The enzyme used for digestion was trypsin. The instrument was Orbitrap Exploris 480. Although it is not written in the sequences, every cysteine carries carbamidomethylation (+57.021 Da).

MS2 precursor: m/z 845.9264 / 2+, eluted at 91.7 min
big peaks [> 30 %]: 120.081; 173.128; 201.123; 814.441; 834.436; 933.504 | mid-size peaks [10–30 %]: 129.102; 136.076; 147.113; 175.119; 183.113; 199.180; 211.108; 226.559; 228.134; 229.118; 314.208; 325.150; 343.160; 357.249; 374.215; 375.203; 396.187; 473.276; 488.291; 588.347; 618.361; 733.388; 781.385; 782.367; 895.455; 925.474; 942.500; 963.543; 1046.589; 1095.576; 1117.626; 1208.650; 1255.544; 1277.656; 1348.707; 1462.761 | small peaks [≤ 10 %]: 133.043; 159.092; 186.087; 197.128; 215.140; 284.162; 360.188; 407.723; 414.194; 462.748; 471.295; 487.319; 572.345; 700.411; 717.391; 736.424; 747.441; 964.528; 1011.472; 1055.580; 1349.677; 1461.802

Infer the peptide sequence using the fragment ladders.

The precursor has m/z 845.9264 and charge 2+, which gives a neutral mass of 1689.838 Da.

Reading the y ions from the C-terminus, with water plus a proton (19.018) as the start:
y1 147.113: +128.095 = K
y3 357.249: +210.136 = a gap (could be L/I + P, in either order)
y4 471.295: +114.046 = N
y5 618.361: +147.066 = F
y6 733.388: +115.027 = D
y7 834.436: +101.048 = T
y8 933.504: +99.068 = V
y9 1046.589: +113.085 = L/I
y10 1117.626: +71.037 = A
y11 1277.656: +160.030 = C(+57.02)
From the final y ion to the full peptide (MH+): 413.19 = a gap that this step does not resolve

For the b series, read from the N-terminus and start from a proton (1.007):
b2 229.118: +228.111 = a gap (could be D + L/I, or E + V, or M + P, in either order)
b3 343.160: +114.042 = N
b4 414.194: +71.034 = A

Together the steps give [228.111]NACALVTDFN[210.136]K, with each open stretch written as its mass. Mass does not tell L from I, so L stands for either.

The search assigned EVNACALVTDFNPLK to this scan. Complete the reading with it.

- EV: calculated 228.111, observed 228.111
- PL: calculated 210.137, observed 210.136
Total: 1689.840 Da calculated, 1689.838 Da from the precursor.

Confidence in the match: 99%
Explained peaks: Imm-F 120.08, y_1-H2O 129.10, Imm-C(cam) 133.04, y_1 147.11, a_2 201.12, b_2-H2O 211.11, b_2 229.12, b_3-H2O 325.15, b_3 343.16, y_3 357.25, b_4-H2O 396.19, b_4 414.19, y_4 471.30, y_5 618.36, y_6 733.39, y_7 834.44, y_8 933.50, y_9 1046.59, y_10 1117.63, y_11 1277.66
Probably mixed in: SILITDSNHIILSAIQPETIAQR, 3+, precursor 845.14. Ions: y_1 175.12, b_3 314.21, y_3 374.22, y_5 588.35, y_6 717.39, y_7 814.44, y_8 942.50, y_9 1055.58